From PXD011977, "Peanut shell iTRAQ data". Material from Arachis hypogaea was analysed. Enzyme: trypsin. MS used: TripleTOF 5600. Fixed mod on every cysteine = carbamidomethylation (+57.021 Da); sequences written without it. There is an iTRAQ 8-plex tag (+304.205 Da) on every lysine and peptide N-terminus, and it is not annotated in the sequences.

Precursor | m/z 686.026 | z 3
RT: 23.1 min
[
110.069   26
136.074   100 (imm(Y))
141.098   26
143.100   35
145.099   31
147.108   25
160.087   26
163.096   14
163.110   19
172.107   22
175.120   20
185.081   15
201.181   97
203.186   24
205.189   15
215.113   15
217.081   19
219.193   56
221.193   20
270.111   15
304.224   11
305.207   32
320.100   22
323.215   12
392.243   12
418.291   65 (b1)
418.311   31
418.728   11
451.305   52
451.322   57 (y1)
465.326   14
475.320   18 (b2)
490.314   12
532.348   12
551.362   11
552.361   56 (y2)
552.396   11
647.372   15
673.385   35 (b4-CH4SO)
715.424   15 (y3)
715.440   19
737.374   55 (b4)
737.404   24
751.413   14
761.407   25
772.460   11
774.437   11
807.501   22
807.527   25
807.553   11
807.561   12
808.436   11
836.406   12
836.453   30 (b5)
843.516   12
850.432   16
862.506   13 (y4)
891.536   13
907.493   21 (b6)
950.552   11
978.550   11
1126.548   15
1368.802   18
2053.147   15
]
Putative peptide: IGM[Oxidation]DVAASEFYTK - 0.99
PTMs: oxidation on M3
Formula: C78[13C]14H146N20[15N]2O28S
Cleavages seen: 9 of 12
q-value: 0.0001